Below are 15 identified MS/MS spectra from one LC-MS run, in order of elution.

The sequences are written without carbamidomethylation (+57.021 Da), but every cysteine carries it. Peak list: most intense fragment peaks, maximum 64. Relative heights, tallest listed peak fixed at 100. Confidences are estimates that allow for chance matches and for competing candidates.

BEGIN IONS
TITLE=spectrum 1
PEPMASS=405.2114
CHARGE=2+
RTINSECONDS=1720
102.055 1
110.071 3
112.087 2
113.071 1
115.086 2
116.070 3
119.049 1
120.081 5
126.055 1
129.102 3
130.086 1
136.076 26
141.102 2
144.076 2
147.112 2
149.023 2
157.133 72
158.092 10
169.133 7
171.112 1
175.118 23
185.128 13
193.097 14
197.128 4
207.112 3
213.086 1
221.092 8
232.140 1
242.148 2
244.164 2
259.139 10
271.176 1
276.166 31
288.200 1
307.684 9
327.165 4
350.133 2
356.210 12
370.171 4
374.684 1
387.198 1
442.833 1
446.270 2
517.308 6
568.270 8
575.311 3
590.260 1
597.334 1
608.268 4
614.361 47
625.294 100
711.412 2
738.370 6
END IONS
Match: ALGYETR
Confidence: very strong
Molecular formula: C35H56N10O12 | Mass error: +0.4 ppm | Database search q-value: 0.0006 | Neutral mass: 808.408 Da | Residues the ladder does not order: Y4-E5
Assigned peaks: y5 = 625.29, a2 = 157.13, y2 = 276.17, imm Y = 136.08, y1 = 175.12, GY-CO internal = 193.10, b2 = 185.13, y1-NH3 = 158.09, y2-NH3 = 259.14, GY internal = 221.09, y4 = 568.27, y6 = 738.37, y5-NH3 = 608.27, b3 = 242.15, GYE internal = 350.13, imm R-NH3 = 112.09, LG internal = 171.11, imm E = 102.06, b4-H2O = 387.20

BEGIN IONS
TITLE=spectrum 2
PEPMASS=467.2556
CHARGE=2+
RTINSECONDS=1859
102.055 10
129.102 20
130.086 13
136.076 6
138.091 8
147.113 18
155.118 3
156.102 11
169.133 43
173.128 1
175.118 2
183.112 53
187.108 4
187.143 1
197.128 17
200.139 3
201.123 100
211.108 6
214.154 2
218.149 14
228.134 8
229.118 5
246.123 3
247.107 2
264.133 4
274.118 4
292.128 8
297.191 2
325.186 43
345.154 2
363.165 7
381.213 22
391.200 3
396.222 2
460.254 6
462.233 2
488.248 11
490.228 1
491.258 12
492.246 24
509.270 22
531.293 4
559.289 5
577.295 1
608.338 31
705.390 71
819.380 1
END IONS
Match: EVPVQYAK
Confidence: very strong
Molecular formula: C43H68N10O13 | Mass error: -0.1 ppm | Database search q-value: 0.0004 | Neutral mass: 932.497 Da | Residues the ladder does not order: E1-V2
Assigned peaks: a2 = 201.12, y6 = 705.39, PVQ internal = 325.19, VP-CO internal = 169.13, y5 = 608.34, y4-NH3 = 492.25, y4 = 509.27, y3 = 381.21, y1-H2O = 129.10, y1 = 147.11, VP internal = 197.13, y2 = 218.15, y1-NH3 = 130.09, y4-H2O = 491.26, PVQY internal = 488.25, a1 = 102.06, VQ internal = 228.13, QY internal = 292.13, QYA internal = 363.17, imm Y = 136.08, b2-H2O = 211.11, b2 = 229.12, PVQYA internal = 559.29, QY-CO internal = 264.13, VQY internal = 391.20, y2-H2O = 200.14, VQYA internal = 462.23

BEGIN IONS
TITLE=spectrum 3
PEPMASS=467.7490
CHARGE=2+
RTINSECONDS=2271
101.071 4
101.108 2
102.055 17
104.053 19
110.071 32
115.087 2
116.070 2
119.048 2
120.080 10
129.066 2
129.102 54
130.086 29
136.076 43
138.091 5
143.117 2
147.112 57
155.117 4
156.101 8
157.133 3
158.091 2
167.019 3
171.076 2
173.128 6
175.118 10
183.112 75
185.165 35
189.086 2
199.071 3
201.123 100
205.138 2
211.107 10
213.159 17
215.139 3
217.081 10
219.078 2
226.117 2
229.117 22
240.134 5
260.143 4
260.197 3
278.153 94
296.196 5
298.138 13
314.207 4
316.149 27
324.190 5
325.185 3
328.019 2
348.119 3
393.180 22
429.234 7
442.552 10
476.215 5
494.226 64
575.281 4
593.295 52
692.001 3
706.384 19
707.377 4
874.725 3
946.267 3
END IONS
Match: EVIVTDMK
Confidence: very strong
Molecular formula: C40H71N9O14S | Mass error: -0.7 ppm | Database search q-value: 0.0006 | Neutral mass: 933.483 Da | Residues the ladder does not order: E1-V2
Assigned peaks: a2 = 201.12, y2 = 278.15, y4 = 494.23, y1 = 147.11, y1-H2O = 129.10, y5 = 593.30, VI-CO internal = 185.17, y1-NH3 = 130.09, VTD internal = 316.15, y3 = 393.18, b2 = 229.12, imm M = 104.05, y6 = 706.38, a1 = 102.06, VI internal = 213.16, VTD-H2O internal = 298.14, b2-H2O = 211.11, TD internal = 217.08, IVTD internal = 429.23, b3-H2O = 324.19, y4-H2O = 476.22, y2-H2O = 260.14, a3 = 314.21, y5-H2O = 575.28, TD-H2O internal = 199.07, TD-CO internal = 189.09, imm K = 101.11

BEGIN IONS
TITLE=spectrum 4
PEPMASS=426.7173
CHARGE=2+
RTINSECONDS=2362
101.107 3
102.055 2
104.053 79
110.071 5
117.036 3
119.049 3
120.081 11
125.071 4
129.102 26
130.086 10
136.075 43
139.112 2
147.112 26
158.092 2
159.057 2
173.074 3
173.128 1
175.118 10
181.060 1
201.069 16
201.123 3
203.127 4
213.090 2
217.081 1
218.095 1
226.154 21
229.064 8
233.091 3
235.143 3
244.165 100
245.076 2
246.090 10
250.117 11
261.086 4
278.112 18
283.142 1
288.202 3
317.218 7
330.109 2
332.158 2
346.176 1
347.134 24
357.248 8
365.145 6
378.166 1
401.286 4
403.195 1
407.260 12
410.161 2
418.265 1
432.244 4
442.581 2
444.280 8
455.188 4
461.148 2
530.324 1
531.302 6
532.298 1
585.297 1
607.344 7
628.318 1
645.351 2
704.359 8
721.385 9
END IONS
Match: MNYSLPK
Confidence: very strong
Molecular formula: C38H61N9O11S | Mass error: -1.3 ppm | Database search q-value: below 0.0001 | Neutral mass: 851.420 Da | Residues the ladder does not order: none
Assigned peaks: y2 = 244.17, imm M = 104.05, imm Y = 136.08, y1-H2O = 129.10, y1 = 147.11, NYS-H2O internal = 347.13, y2-H2O = 226.15, NY internal = 278.11, NY-CO internal = 250.12, b2 = 246.09, y1-NH3 = 130.09, y6 = 721.39, y4 = 444.28, b2-NH3 = 229.06, y3 = 357.25, y6-NH3 = 704.36, y5 = 607.34, NYS internal = 365.15, imm K = 101.11, SL internal = 201.12, SL-CO internal = 173.13, a2 = 218.10

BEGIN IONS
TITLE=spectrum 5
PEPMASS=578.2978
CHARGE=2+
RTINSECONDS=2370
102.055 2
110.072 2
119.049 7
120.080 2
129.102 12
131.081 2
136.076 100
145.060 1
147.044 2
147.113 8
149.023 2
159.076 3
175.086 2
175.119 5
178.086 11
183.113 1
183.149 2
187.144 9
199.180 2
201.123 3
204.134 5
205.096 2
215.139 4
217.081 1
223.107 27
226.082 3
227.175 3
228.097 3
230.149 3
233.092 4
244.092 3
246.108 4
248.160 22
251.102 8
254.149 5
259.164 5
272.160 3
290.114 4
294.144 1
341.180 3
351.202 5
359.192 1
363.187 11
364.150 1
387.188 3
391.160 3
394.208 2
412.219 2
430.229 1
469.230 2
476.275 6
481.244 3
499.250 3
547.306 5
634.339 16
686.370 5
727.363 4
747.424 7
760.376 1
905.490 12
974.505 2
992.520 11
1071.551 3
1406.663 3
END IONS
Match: YSGTLSAIDTK
Confidence: very strong
Molecular formula: C50H82N12O19 | Mass error: -0.8 ppm | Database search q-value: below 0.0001 | Neutral mass: 1154.581 Da | Residues the ladder does not order: G3-T4
Assigned peaks: imm Y = 136.08, a2 = 223.11, y2 = 248.16, y6 = 634.34, y9 = 905.49, y1-H2O = 129.10, y10 = 992.52, y3 = 363.19, TL-CO internal = 187.14, y1 = 147.11, b2 = 251.10, y7 = 747.42, y4 = 476.28, y5 = 547.31, GTL-H2O internal = 254.15, b3-H2O = 290.11, b2-H2O = 233.09, TL internal = 215.14, SGT internal = 246.11, b4-H2O = 391.16, y2-H2O = 230.15, GT internal = 159.08, SGT-H2O internal = 228.10, LS internal = 201.12, SAID internal = 387.19, GTL internal = 272.16, y10-H2O = 974.51, GT-CO internal = 131.08, SGTL internal = 359.19, LS-H2O internal = 183.11, SG internal = 145.06, DT internal = 217.08

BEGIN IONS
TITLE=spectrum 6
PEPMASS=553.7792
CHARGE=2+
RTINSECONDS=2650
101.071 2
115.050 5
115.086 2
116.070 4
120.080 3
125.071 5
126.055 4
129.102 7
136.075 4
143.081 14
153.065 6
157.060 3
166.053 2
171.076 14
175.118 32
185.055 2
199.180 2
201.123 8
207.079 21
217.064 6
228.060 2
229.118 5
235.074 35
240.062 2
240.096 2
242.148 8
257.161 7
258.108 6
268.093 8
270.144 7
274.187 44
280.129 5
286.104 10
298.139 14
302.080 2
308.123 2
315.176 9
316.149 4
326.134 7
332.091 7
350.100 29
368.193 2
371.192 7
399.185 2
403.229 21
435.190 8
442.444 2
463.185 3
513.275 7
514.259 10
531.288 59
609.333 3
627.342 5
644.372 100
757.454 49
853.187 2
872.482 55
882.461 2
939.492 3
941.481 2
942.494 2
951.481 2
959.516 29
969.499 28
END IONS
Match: M[Oxidation]SDILQEVR
Confidence: very strong
Molecular formula: C45H79N13O17S | Mass error: +0.1 ppm | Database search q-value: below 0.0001 | Neutral mass: 1105.544 Da | Residues the ladder does not order: none
Assigned peaks: y5 = 644.37, y4 = 531.29, y7 = 872.48, y6 = 757.45, y2 = 274.19, b2 = 235.07, y1 = 175.12, b3 = 350.10, y8 = 959.52, y3 = 403.23, a2 = 207.08, b2-CH4SO = 171.08, SDI-H2O internal = 298.14, y4-NH3 = 514.26, b3-CH4SO = 286.10, LQ internal = 242.15, a4 = 435.19, DI-CO internal = 201.12, LQE internal = 371.19, b3-H2O = 332.09, y4-H2O = 513.28, y2-NH3 = 257.16, b2-H2O = 217.06, QE internal = 258.11, y5-NH3 = 627.34, DI internal = 229.12, SDI internal = 316.15, b4 = 463.19, QE-H2O internal = 240.10, imm Q = 101.07, b4-CH4SO = 399.19, y8-NH3 = 942.49

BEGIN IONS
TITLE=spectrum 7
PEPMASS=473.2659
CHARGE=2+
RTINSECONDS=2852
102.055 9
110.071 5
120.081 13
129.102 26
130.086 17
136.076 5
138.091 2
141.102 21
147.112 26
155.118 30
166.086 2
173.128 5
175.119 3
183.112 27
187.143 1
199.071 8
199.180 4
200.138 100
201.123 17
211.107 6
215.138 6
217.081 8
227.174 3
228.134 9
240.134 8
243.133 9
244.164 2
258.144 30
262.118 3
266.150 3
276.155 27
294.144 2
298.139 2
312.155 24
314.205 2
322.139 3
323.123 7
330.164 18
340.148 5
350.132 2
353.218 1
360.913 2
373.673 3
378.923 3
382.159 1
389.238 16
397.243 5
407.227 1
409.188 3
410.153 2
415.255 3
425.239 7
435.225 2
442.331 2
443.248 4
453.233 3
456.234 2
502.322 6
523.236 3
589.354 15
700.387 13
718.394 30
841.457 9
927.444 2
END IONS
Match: NIESLIEK
Confidence: very strong
Molecular formula: C41H72N10O15 | Mass error: -0.6 ppm | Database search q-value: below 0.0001 | Neutral mass: 944.517 Da | Residues the ladder does not order: N1-I2
Assigned peaks: a2 = 200.14, y2-H2O = 258.14, y6 = 718.39, y2 = 276.16, SL-H2O internal = 183.11, y1-H2O = 129.10, y1 = 147.11, IES-H2O internal = 312.16, IES internal = 330.16, SL internal = 201.12, y1-NH3 = 130.09, y3 = 389.24, y5 = 589.35, y6-H2O = 700.39, imm E = 102.06, IE internal = 243.13, b2 = 228.13, ES-H2O internal = 199.07, ES internal = 217.08, b2-NH3 = 211.11, y4 = 502.32, IE-CO internal = 215.14, SL-CO internal = 173.13, b3-NH3 = 340.15, IESL internal = 443.25, LI-CO internal = 199.18, LI internal = 227.17, SLI internal = 314.21

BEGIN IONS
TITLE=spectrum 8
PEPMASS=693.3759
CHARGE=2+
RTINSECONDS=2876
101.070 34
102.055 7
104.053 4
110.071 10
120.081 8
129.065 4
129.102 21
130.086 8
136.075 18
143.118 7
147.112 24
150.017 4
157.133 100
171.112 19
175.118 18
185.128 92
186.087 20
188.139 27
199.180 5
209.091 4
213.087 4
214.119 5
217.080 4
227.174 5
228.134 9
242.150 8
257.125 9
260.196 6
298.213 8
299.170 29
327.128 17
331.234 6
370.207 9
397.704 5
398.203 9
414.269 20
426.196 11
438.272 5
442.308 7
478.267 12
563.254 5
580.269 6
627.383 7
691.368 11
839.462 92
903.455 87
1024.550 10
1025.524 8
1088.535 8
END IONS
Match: ALLGQPDNVM[Oxidation]ALK
Confidence: very strong
Molecular formula: C60H104N16O19S | Mass error: -0.9 ppm | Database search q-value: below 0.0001 | Neutral mass: 1384.737 Da | Residues the ladder does not order: A1-L2, G4-Q5, P6-D7, N8-V9
Assigned peaks: a2 = 157.13, y8-CH4SO = 839.46, b2 = 185.13, y8 = 903.46, imm Q = 101.07, LGQ internal = 299.17, y1 = 147.11, y1-H2O = 129.10, GQ internal = 186.09, y4-CH4SO = 414.27, LG internal = 171.11, PDN internal = 327.13, y4 = 478.27, PDNV internal = 426.20, y6 = 691.37, y1-NH3 = 130.09, y10 = 1088.54, b3 = 298.21, LG-CO internal = 143.12, y6-CH4SO = 627.38, y2 = 260.20, y3 = 331.23, LL internal = 227.17, LL-CO internal = 199.18, NV internal = 214.12, PD internal = 213.09, imm M = 104.05

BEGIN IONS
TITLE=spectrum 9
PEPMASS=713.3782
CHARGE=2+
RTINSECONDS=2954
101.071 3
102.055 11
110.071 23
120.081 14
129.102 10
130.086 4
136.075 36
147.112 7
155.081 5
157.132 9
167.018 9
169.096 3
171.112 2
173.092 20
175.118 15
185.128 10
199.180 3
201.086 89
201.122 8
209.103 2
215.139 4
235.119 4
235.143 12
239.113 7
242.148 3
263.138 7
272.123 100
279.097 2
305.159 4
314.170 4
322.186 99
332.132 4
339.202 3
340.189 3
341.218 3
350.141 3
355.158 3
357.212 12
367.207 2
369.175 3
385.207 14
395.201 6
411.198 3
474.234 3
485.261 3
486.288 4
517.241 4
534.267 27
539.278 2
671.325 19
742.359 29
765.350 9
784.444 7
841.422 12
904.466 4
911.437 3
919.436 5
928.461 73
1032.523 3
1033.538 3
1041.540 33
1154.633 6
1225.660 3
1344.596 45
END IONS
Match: AEALISVAHPDFR
Confidence: very strong
Molecular formula: C64H100N18O19 | Mass error: +0.4 ppm | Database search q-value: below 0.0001 | Neutral mass: 1424.742 Da | Residues the ladder does not order: A1-E2, P10-D11
Assigned peaks: b3 = 272.12, y2 = 322.19, b2 = 201.09, y8 = 928.46, y9 = 1041.54, y6 = 742.36, y4 = 534.27, imm H = 110.07, a2 = 173.09, y5 = 671.33, y1 = 175.12, b4 = 385.21, imm F = 120.08, y7 = 841.42, a4 = 357.21, imm E = 102.06, AL internal = 185.13, AL-CO internal = 157.13, IS internal = 201.12, SVAH internal = 395.20, y10 = 1154.63, EAL internal = 314.17, HP internal = 235.12, y2-NH3 = 305.16, y4-NH3 = 517.24, y11 = 1225.66, y8-NH3 = 911.44, VA internal = 171.11, AH internal = 209.10

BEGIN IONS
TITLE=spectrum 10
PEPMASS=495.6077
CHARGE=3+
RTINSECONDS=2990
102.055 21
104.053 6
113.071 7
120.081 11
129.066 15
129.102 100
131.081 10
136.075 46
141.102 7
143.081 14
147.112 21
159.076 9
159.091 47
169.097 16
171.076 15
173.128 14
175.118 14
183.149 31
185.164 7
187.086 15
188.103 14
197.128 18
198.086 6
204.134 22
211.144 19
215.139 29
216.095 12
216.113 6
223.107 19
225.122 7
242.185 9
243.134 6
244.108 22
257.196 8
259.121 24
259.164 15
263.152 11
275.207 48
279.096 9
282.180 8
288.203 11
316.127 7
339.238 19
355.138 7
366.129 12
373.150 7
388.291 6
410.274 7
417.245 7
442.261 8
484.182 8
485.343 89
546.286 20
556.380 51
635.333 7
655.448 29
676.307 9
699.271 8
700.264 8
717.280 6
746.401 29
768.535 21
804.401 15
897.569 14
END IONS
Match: NTEGWELVAPIKK
Confidence: very strong
Molecular formula: C68H109N17O20 | Mass error: -1.5 ppm | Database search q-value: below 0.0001 | Neutral mass: 1483.801 Da | Residues the ladder does not order: N1-T2, E3-W5
Assigned peaks: y1-H2O = 129.10, y4 = 485.34, y5 = 556.38, y2 = 275.21, imm W = 159.09, y6 = 655.45, y1 = 147.11, imm E = 102.06, y7 = 768.54, PIK internal = 339.24, a2 = 188.10, y8 = 897.57, b2 = 216.10, b6-H2O = 699.27, API internal = 282.18, y2-H2O = 257.20, EGW internal = 373.15, EGW-H2O internal = 355.14, APIK internal = 410.27, b2-H2O = 198.09, y3 = 388.29, b6 = 717.28

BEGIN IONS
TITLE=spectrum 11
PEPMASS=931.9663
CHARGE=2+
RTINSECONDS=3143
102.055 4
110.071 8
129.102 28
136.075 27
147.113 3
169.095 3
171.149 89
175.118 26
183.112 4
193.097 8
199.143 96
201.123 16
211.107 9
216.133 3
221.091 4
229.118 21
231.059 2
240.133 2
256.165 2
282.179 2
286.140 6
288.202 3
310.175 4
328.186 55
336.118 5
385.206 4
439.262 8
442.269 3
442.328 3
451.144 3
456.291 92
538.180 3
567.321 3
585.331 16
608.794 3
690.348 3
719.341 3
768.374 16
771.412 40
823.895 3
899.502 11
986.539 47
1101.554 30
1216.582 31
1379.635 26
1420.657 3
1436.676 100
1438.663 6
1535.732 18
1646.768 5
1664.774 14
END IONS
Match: VVEVGYDDSKWEPALR
Confidence: very strong
Molecular formula: C84H127N21O27 | Mass error: -1.6 ppm | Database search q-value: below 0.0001 | Neutral mass: 1861.918 Da | Residues the ladder does not order: P13-A14
Assigned peaks: y12 = 1436.68, b2 = 199.14, y4 = 456.29, a2 = 171.15, b3 = 328.19, y8 = 986.54, y6 = 771.41, y10 = 1216.58, y9 = 1101.55, imm Y = 136.08, y11 = 1379.64, y1 = 175.12, VE internal = 229.12, y13 = 1535.73, y13²⁺ = 768.37, y5 = 585.33, VE-CO internal = 201.12, y14 = 1664.77, y7 = 899.50, VE-H2O internal = 211.11, GY-CO internal = 193.10, y4-NH3 = 439.26, EVG internal = 286.14, y14-H2O = 1646.77, GYD internal = 336.12, imm E = 102.06, VEVG internal = 385.21, GY internal = 221.09, b3-H2O = 310.18, PA internal = 169.10, y14-H2O²⁺ = 823.90, y2 = 288.20, SK internal = 216.13, GYDD internal = 451.14, y5-H2O = 567.32, y10²⁺ = 608.79, PAL internal = 282.18, DD internal = 231.06

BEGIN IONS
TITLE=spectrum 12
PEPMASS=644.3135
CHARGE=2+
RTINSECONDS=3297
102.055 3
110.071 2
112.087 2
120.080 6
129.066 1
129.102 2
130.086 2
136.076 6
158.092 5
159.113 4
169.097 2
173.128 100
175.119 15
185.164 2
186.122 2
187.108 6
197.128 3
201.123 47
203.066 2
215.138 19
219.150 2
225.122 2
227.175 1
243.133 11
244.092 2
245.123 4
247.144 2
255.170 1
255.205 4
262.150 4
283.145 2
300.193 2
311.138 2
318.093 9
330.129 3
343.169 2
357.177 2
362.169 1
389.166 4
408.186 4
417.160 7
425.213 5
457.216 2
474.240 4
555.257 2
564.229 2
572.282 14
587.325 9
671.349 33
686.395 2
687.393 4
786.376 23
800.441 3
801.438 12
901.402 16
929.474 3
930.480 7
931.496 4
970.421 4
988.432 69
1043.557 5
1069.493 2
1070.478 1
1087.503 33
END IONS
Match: SLVSDDVFYSR
Confidence: very strong
Molecular formula: C57H86N14O20 | Mass error: -1.4 ppm | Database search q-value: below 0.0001 | Neutral mass: 1286.612 Da | Residues the ladder does not order: S1-L2
Assigned peaks: a2 = 173.13, y8 = 988.43, b2 = 201.12, y9 = 1087.50, y5 = 671.35, y6 = 786.38, y7 = 901.40, y1 = 175.12, y4 = 572.28, SDD internal = 318.09, VSDD internal = 417.16, imm F = 120.08, imm Y = 136.08, VS internal = 187.11, y3 = 425.21, y1-NH3 = 158.09, y2 = 262.15, y2-NH3 = 245.12, y3-NH3 = 408.19, y8-H2O = 970.42, VS-CO internal = 159.11, DDV internal = 330.13, imm R-NH3 = 112.09, y4-NH3 = 555.26, FY-CO internal = 283.15, b3 = 300.19, y9-H2O = 1069.49, SD internal = 203.07, FY internal = 311.14, VF internal = 247.14, VF-CO internal = 219.15, VS-H2O internal = 169.10, DVF internal = 362.17, y9-NH3 = 1070.48

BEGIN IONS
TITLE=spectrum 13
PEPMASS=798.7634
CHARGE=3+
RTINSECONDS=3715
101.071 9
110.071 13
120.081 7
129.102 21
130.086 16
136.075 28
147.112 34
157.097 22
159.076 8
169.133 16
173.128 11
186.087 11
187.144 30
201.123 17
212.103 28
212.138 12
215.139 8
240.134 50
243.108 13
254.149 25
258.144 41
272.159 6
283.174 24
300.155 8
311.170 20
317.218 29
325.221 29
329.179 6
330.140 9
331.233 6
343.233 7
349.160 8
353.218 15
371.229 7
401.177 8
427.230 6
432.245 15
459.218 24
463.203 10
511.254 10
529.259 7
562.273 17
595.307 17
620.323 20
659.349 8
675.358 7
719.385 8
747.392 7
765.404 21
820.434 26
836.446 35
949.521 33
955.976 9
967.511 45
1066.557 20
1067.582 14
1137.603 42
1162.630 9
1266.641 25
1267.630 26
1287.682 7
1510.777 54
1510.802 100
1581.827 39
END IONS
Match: VGTILSGGQAPGGHNVIAGLYDGLK
Confidence: very strong
Molecular formula: C106H172N30O33 | Mass error: -0.8 ppm | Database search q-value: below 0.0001 | Neutral mass: 2393.268 Da | Residues the ladder does not order: V1-G2, S6-Q9, P11-H14, N15-V16, G19-L20, G23-L24
Assigned peaks: y15 = 1510.80, b3-H2O = 240.13, b3 = 258.14, y16 = 1581.83, y8 = 836.45, y1 = 147.11, y9 = 949.52, TI-CO internal = 187.14, y3 = 317.22, imm Y = 136.08, PGG internal = 212.10, GTI-H2O internal = 254.15, b2 = 157.10, a2 = 129.10, y7 = 765.40, LS internal = 201.12, PGGHNV internal = 562.27, y5 = 595.31, y1-NH3 = 130.09, b4-H2O = 353.22, y4 = 432.25, imm H = 110.07, GGQ internal = 243.11, LS-CO internal = 173.13, GQ internal = 186.09, PGGHN internal = 463.20, y11 = 1162.63, imm Q = 101.07, y20²⁺ = 955.98, SGGQ internal = 330.14, PGGH internal = 349.16, TI internal = 215.14, GT internal = 159.08, y7-H2O = 747.39, a4 = 343.23, b4 = 371.23, GTI internal = 272.16
Another precursor seems to contribute: AGTVEAVFTVSSDALK/2 at m/z 797.92, with b4 = 329.18, y3 = 331.23, b6 = 529.26, y6 = 620.32, y8 = 820.43, y9 = 967.51

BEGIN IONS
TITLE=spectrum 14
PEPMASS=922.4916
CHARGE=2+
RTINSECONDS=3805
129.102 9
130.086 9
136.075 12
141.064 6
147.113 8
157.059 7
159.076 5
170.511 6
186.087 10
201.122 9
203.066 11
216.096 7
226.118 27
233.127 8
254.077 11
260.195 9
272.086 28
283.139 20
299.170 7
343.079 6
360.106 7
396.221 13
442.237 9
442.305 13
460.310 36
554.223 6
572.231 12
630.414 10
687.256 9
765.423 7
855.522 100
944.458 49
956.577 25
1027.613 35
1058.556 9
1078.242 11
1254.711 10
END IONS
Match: DSSAGTANLATPQGLSLLK
Confidence: strong
Molecular formula: C78H134N22O29 | Mass error: -0.0 ppm | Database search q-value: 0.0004 | Neutral mass: 1842.969 Da | Residues the ladder does not order: D1-S2, S3-L9, P12-Q13, G14-L15, S16-L17
Assigned peaks: y8 = 855.52, y4 = 460.31, y10 = 1027.61, b3-H2O = 272.09, PQ internal = 226.12, y9 = 956.58, PQG internal = 283.14, PQGL internal = 396.22, y4-H2O = 442.31, b7-H2O = 572.23, b2 = 203.07, y6 = 630.41, AN internal = 186.09, b8-NH3 = 687.26, y2 = 260.20, y1-NH3 = 130.09, LS internal = 201.12, y1-H2O = 129.10, y1 = 147.11, SAG internal = 216.10, ANL internal = 299.17, SA-H2O internal = 141.06, SA internal = 159.08

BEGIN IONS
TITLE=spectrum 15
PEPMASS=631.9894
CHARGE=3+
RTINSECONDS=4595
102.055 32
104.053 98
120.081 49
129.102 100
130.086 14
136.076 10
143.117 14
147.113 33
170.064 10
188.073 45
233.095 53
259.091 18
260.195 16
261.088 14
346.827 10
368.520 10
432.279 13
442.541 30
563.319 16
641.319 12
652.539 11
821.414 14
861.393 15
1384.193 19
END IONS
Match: MEETLKEVLEEMTALK
Confidence: strong
Molecular formula: C81H140N18O29S2 | Mass error: -0.6 ppm | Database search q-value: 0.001 | Neutral mass: 1892.946 Da | Residues the ladder does not order: M1-E2, E3-E7, V8-L9, T13-A14
Assigned peaks: y1-H2O = 129.10, imm M = 104.05, a2 = 233.10, y1 = 147.11, imm E = 102.06, EE internal = 259.09, y5 = 563.32, y2 = 260.20, b7 = 861.39, b2 = 261.09, y1-NH3 = 130.09, y7 = 821.41, y4 = 432.28

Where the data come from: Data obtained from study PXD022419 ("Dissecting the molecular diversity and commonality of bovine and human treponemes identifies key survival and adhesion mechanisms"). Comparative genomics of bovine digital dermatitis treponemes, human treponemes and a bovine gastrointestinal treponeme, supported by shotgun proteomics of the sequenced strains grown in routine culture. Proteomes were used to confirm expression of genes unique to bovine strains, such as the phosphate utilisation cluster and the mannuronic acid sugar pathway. The sample: material: cell pellet. Peptides were generated by digestion with trypsin. Acquired on Q Exactive.